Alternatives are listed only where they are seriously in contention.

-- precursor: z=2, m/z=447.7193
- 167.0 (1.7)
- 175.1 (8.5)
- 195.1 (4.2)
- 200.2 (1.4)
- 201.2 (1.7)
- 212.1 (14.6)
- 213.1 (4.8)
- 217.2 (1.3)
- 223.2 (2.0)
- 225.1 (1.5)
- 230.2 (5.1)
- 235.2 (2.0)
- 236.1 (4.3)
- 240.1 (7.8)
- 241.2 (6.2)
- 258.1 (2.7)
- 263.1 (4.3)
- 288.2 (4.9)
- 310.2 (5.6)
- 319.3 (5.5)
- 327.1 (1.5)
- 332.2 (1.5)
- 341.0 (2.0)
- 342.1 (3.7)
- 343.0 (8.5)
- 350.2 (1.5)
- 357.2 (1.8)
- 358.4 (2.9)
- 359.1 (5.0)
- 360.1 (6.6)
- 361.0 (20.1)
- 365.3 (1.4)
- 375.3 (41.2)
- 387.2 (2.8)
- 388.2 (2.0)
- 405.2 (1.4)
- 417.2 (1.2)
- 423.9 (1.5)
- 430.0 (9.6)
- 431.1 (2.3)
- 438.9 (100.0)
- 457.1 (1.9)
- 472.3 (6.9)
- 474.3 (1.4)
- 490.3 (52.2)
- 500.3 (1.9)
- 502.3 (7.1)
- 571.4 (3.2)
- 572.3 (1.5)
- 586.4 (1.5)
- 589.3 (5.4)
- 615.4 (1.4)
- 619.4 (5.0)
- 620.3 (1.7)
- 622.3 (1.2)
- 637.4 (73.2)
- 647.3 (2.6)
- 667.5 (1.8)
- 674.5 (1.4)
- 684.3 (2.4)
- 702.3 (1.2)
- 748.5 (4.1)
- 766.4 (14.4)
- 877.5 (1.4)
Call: QEFDSIR
Confidence: 99%
Modified residues: none
Chemical formula: C38H59N11O14
Calculated monoisotopic mass: 893.4243 Da
Mass error: -0.3 ppm
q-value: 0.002
Observed mass: 893.424 Da
Order taken from the database: none
Fragment ions:
175.1,y1
230.2,a2
240.1,b2-H2O
258.1,b2
288.2,y2
319.3,y5^2+
375.3,y3
387.2,b3-H2O
438.9,precursor-H2O^2+
472.3,y4-H2O
490.3,y4
502.3,b4-H2O
589.3,b5-H2O
619.4,y5-H2O
637.4,y5
748.5,y6-H2O
766.4,y6

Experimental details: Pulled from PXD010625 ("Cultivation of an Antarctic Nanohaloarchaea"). Sample details: run type: fraction series; organism: Candidatus Nanohaloarchaeum antarcticus with Halorubrum lacusprofundi (enrichment co-culture); material: cells (whole cell protein extract); extract: SDS-PAGE gel slice, in-gel trypsin digest; fraction: gel slice 175-315 kDa. Proteins were subjected to digestion with trypsin. Analysis was carried out on Orbitrap Fusion Lumos. Fragment masses are of low resolution, good to about 0.5 m/z.